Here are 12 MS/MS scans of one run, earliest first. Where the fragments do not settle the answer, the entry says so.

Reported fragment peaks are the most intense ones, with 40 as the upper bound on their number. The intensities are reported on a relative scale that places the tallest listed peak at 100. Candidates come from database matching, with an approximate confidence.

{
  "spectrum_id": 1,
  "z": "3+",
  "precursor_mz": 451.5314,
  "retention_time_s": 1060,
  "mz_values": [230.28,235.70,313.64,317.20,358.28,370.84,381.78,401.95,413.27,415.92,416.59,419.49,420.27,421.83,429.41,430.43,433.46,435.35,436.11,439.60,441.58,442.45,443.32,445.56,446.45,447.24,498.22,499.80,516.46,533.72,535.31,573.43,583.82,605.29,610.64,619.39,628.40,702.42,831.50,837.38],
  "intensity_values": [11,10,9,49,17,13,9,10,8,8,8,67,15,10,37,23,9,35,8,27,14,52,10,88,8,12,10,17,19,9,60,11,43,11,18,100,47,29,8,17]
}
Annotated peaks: 358.28 = b1 | 416.59 = b6 2+ | 429.41 = b2 | 445.56 = parent-H2O 3+ | 499.80 = b7 2+ | 516.46 = b3 | 535.31 = b8 2+ | 573.43 = b4 | 583.82 = b9 2+ | 619.39 = b10 2+ | 702.42 = b5 | 831.50 = b6 | 837.38 = y8
Leading candidate: (+229.16)-QASGEEEAPAP, carrying a calcium ion in place of two protons (+37.947 Da) at an undetermined site, probability 0.90
Taxon: Mus musculus; Observed mass: 1351.572 Da

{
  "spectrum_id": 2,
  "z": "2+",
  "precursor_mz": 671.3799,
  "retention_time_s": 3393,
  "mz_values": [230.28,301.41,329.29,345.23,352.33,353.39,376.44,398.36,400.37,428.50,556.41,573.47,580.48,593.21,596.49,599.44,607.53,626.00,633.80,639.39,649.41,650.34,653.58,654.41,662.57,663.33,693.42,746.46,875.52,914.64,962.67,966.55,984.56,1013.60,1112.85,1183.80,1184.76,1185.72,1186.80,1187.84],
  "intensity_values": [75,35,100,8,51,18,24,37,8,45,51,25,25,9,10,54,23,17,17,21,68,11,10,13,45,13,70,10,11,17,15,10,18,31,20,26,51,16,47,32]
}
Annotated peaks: 301.41 = a1 | 329.29 = b1 | 376.44 = y1 | 400.37 = a2 | 428.50 = b2 | 556.41 = b3 | 649.41 = y3 | 650.34 = y3 13C | 662.57 = parent-H2O 2+ | 693.42 = b4 | 914.64 = y5 | 966.55 = b6 | 1013.60 = y6
Leading candidate: (+229.16)-VVQDLC(+57.02)K(+229.16) and a sodium ion in place of a proton (+21.982 Da), position not fixed by the fragments, probability 0.90
Taxon: Mus musculus; Observed mass: 1340.745 Da

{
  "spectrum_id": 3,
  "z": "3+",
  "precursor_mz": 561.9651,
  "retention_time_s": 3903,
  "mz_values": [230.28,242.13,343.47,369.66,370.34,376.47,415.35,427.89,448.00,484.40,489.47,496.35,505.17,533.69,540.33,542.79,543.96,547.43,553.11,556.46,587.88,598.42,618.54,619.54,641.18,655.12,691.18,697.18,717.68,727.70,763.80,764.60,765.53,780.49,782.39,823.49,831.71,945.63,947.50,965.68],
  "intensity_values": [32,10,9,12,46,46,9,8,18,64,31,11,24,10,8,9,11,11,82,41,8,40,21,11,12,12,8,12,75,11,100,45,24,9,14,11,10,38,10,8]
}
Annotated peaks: 369.66 = y7 3+ | 376.47 = y1 | 427.89 = y5 2+ | 484.40 = b5 2+ | 489.47 = y2 | 533.69 = b6 2+ | 556.46 = parent-H2O 3+ | 598.42 = b7 2+ | 618.54 = y3 | 619.54 = y3 13C | 655.12 = b8 2+ | 717.68 = y4
Leading candidate: (+229.16)-WYHNDVELK(+229.16) with a sodium ion in place of a proton (+21.982 Da) (unlocalised), probability 0.90
Taxon: Mus musculus; Observed mass: 1682.873 Da

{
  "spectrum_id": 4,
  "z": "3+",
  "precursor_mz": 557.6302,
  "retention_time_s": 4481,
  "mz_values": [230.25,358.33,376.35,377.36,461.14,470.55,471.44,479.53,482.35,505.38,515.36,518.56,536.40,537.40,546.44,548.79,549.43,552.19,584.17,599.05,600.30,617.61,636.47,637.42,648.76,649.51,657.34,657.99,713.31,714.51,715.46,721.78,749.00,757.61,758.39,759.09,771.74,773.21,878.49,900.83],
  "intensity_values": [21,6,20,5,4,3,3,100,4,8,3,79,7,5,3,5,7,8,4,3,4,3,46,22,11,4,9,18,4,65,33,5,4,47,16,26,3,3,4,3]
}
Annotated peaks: -
Leading candidate: no peptide assigned
Observed mass: 1669.869 Da

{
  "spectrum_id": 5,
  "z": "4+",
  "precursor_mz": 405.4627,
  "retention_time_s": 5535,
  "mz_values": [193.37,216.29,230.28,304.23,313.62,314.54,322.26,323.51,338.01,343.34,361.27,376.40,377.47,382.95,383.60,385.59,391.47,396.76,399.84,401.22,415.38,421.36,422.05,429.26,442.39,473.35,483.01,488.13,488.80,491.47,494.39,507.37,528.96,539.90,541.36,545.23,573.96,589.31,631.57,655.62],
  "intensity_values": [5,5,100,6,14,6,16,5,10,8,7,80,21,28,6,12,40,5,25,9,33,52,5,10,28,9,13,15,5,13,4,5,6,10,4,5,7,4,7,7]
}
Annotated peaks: 343.34 = b1 | 376.40 = y1 | 377.47 = y1 13C | 401.22 = parent-H2O 4+ | 442.39 = b2 | 483.01 = y5 2+ | 539.90 = y6 2+ | 541.36 = b3 | 589.31 = y7 2+ | 655.62 = b4
Leading candidate: (+229.16)-LVVNFQC(+57.02)DK(+229.16) with a calcium ion in place of two protons (+37.947 Da) (unlocalised), probability 0.90
Taxon: Mus musculus; Observed mass: 1617.822 Da

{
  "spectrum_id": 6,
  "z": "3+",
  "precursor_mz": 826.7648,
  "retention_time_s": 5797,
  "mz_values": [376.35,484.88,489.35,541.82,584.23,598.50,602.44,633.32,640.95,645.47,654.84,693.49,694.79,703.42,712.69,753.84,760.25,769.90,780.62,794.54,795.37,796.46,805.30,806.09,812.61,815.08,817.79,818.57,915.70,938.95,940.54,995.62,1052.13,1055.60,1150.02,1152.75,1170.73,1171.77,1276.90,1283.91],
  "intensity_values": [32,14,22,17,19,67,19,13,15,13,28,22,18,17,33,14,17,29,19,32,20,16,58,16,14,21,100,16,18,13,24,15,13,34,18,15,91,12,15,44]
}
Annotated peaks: 376.35 = y1 | 484.88 = b7 2+ | 489.35 = b3 or y2 | 541.82 = b8 2+ | 598.50 = b9 2+ | 602.44 = b4 | 654.84 = b10 2+ | 693.49 = y4 | 703.42 = b5 | 712.69 = b11 2+ | 769.90 = b12 2+ | 780.62 = y5 | 938.95 = y14 2+ | 940.54 = y6 | 995.62 = y15 2+ or b16 2+ | 1052.13 = b17 2+ or y16-H2O 2+ | 1055.60 = y7 | 1170.73 = y8 | 1171.77 = y8 13C | 1283.91 = y9
Leading candidate: (+229.16)-GAMITHQNIIN(+0.98)DC(+57.02)SGFIK(+229.16), probability 0.98
Elemental formula: C102[13C]8H178N26[15N]2O32S2; Calculated monoisotopic mass: 2477.2812 Da; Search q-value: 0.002; Taxon: Mus musculus; Observed mass: 2477.273 Da

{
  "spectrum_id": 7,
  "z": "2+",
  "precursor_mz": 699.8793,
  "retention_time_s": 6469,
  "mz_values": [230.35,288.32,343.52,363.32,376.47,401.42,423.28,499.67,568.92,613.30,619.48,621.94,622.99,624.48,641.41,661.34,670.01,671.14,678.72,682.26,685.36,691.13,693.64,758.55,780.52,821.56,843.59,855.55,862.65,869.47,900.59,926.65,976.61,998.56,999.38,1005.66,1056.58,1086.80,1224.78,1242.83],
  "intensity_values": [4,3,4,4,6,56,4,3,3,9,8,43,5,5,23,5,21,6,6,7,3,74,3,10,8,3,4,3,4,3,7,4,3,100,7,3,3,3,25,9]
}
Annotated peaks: 288.32 = y2 | 401.42 = y3 | 613.30 = a3 or y5-NH3 | 624.48 = b3-NH3 | 641.41 = b3 | 691.13 = parent-H2O 2+ | 758.55 = y7 | 855.55 = a6 | 998.56 = b7 | 999.38 = b7 13C | 1056.58 = y9 | 1224.78 = b9
Leading candidate: (+229.16)-IFEGANDILR with a sodium ion in place of a proton (+21.982 Da) (unlocalised), probability 0.90
Taxon: Mus musculus; Observed mass: 1397.744 Da

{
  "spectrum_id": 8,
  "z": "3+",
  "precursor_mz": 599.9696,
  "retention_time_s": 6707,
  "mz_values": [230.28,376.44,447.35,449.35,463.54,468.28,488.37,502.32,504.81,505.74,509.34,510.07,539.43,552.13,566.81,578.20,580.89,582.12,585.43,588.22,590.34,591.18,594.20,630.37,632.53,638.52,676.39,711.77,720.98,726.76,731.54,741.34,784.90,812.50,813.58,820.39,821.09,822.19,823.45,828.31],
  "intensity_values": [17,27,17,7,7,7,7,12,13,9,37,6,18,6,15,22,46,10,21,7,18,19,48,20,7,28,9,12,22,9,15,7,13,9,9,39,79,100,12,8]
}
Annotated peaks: 376.44 = y1 | 488.37 = y5 2+ | 539.43 = y2 | 580.89 = b7 2+ | 594.20 = parent-H2O 3+ | 630.37 = b8 2+ | 638.52 = y3 | 711.77 = b9 2+ | 741.34 = y9 2+ | 823.45 = b5
Leading candidate: (+229.16)-SFMNNWEVYK(+229.16) plus a sodium ion in place of a proton (+21.982 Da), site not determined, probability 0.40
Observed mass: 1796.887 Da

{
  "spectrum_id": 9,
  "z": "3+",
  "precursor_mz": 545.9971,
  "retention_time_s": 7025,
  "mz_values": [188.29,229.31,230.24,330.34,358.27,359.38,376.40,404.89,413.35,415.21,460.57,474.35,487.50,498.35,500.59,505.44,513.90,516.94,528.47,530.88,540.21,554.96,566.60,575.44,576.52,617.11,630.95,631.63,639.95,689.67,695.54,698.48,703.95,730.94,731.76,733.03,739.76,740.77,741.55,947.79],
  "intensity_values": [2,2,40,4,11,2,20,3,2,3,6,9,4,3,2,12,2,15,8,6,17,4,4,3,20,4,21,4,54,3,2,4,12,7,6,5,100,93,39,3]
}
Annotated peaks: -
Leading candidate: none found
Observed mass: 1634.969 Da

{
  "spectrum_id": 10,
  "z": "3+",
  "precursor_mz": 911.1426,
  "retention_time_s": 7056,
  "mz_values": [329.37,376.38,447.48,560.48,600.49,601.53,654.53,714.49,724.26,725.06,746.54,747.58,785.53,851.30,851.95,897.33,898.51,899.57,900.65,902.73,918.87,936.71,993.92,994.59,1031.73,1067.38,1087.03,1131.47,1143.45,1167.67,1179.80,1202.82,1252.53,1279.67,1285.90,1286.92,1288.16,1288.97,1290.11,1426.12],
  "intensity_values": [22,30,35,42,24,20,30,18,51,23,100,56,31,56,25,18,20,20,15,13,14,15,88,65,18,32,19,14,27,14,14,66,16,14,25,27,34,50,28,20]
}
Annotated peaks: 329.37 = b1 | 376.38 = y1 | 447.48 = y2 | 560.48 = y3 | 600.49 = b4 | 714.49 = b5 | 724.26 = y11 2+ | 746.54 = y5 | 747.58 = y5 13C | 785.53 = b6 | 851.30 = b14 2+ | 898.51 = b15-H2O 2+ or b7 | 993.92 = b17 2+ | 1031.73 = y8 | 1131.47 = y19 2+ | 1143.45 = b20 2+ | 1285.90 = b11
Leading candidate: (+229.16)-VAAENAIGQSDYTEIGDSVLAK(+229.16) + a sodium ion in place of a proton (+21.982 Da) (site open), probability 0.90
Taxon: Mus musculus; Observed mass: 2730.406 Da

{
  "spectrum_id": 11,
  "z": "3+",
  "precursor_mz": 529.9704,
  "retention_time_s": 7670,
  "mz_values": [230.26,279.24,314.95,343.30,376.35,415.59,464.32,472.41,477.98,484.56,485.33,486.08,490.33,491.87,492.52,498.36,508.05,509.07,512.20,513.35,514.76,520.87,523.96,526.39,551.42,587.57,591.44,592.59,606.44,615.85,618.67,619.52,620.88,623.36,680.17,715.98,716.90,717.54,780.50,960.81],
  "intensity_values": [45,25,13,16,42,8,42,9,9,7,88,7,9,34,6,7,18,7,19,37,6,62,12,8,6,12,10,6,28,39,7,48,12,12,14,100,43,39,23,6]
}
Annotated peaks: 314.95 = y3 2+ | 343.30 = b1 | 376.35 = y1 | 485.33 = y6 2+ | 490.33 = b2 | 591.44 = a3 | 619.52 = b3 | 623.36 = y8 2+ | 960.81 = b6
Leading candidate: (+229.16)-LFEVIETEK(+229.16) with a sodium ion in place of a proton (+21.982 Da); the site is not settled, probability 0.90
Observed mass: 1586.889 Da

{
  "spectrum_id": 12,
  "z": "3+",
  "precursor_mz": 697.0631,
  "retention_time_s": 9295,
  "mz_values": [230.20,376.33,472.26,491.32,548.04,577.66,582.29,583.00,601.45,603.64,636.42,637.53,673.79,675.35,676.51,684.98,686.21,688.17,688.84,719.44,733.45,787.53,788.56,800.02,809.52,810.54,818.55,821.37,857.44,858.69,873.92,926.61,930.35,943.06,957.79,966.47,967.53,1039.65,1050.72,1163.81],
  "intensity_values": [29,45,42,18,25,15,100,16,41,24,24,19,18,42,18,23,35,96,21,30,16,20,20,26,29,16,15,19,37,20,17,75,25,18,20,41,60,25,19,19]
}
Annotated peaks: -
Leading candidate: no reliable match
Observed mass: 2088.167 Da

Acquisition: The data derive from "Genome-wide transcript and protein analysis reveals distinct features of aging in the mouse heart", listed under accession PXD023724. Derived from Mus musculus. Sample details: strain: Diversity Outbred; material: heart; mixed in run: 10 mice of ages 6, 12 and 18 months, both sexes. Enzyme: trypsin. Instrument: Orbitrap Fusion, CID. Fragment masses are of low resolution, good to about 0.5 m/z.